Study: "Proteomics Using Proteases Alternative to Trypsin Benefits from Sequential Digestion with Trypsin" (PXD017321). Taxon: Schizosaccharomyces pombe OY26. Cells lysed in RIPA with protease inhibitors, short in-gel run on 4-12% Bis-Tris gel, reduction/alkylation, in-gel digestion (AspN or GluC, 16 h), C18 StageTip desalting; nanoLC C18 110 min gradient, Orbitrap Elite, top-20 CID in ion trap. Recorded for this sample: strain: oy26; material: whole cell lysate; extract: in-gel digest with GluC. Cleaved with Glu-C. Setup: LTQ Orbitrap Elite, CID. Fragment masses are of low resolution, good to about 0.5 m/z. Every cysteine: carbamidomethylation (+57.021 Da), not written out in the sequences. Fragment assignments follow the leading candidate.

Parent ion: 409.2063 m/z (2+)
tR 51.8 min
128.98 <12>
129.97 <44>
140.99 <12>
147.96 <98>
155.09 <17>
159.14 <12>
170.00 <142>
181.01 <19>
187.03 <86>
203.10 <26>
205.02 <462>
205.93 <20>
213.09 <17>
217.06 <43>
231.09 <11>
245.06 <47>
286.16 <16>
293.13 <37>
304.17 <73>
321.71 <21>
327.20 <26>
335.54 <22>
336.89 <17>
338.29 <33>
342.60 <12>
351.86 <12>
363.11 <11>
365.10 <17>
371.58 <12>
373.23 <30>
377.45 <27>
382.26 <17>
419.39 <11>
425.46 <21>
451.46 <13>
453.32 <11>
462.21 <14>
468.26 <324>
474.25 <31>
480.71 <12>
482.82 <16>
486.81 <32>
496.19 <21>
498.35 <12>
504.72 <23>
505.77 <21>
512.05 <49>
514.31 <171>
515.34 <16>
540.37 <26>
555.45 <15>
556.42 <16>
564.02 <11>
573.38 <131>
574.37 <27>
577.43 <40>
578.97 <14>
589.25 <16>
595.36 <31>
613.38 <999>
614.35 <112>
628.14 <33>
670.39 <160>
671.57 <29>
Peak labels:
* 613.38 = b5+
* 205.02 = y2+
* 514.31 = b4+
* 670.39 = b6+
* 573.38 = y5+
* 614.35 = b5+ iso1
* 147.96 = y1+
* 187.03 = y2-H2O+
* 304.17 = y3+
* 245.06 = b2+
* 217.06 = a2+
* 595.36 = b5-H2O+
* 373.23 = a3+
* 671.57 = b6+ iso1
* 574.37 = y5+ iso1
* 496.19 = b4-H2O+
* 515.34 = b4+ iso1
Peptide call: DERLVGE (confidence 99%)
Mods: none; Calculated monoisotopic mass: 816.3977 Da; Precursor mass error: +0.4 ppm; Matched intensity: 65%; Cleavages seen: 4 of 6; Observed mass: 816.398 Da; Order not shown by the fragments: D1-E2, R3-L4